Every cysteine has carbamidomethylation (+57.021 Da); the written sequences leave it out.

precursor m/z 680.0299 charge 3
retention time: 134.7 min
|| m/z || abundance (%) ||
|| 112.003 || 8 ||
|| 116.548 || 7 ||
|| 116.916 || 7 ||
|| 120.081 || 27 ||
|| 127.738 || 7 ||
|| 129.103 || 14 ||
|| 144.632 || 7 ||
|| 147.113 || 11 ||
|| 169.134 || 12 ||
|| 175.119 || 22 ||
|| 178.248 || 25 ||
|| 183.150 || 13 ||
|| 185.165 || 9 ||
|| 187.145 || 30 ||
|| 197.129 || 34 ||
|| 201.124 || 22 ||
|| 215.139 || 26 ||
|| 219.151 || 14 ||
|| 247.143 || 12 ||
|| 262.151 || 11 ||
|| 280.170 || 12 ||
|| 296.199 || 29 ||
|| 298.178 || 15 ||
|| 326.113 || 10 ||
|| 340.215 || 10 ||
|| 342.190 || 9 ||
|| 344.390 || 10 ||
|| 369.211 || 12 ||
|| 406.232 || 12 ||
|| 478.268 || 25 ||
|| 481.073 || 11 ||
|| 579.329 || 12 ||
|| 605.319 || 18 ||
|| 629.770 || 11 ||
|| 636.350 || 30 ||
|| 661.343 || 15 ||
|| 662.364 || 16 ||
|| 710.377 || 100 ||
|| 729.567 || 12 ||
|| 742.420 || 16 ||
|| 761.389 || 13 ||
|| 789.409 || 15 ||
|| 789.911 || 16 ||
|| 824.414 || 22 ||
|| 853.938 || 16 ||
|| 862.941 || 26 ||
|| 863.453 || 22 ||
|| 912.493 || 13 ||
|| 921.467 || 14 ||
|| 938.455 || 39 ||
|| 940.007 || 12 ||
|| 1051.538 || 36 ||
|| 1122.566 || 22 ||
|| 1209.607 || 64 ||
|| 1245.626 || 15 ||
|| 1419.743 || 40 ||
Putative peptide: LTVFGTPLSALNMNEFKR
Estimated probability: 0.99
Modified residues: none | Formula: C92H148N24O26S | Bond coverage: 11 of 17 | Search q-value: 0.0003 | Protein: Thioredoxin-like protein (txl-1, G5EES9) | Precursor neutral mass: 2037.068 Da
Fragment matches: 120.081 (F immonium) | 175.119 (y_1) | 187.145 (a_2) | 197.129 (b_2-H2O) | 201.124 (internal TV) | 215.139 (b_2) | 219.151 (internal VF-CO) | 247.143 (internal VF) | 296.199 (b_3-H2O) | 298.178 (internal PLS) | 369.211 (internal GTPL) | 579.329 (y_4) | 710.377 (y_12++) | 789.409 (y_14++) | 789.911 (y_14++ isotope) | 824.414 (y_6) | 853.938 (y_15-H2O++) | 862.941 (y_15++) | 938.455 (y_7) | 1051.538 (y_8) | 1122.566 (y_9) | 1209.607 (y_10) | 1419.743 (y_12)

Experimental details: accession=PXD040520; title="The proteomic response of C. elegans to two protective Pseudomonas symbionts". In terms of species, the sample is from Caenorhabditis elegans. Conditions of this sample: material: whole body; genotype: wild type; treatment: Escherichia coli OP50 (control); time: 12 h post L4 (young adult); medium: peptone-free medium plates. Enzyme used for proteolysis: trypsin. Tandem mass spectra were obtained on Orbitrap Fusion Lumos by means of HCD fragmentation.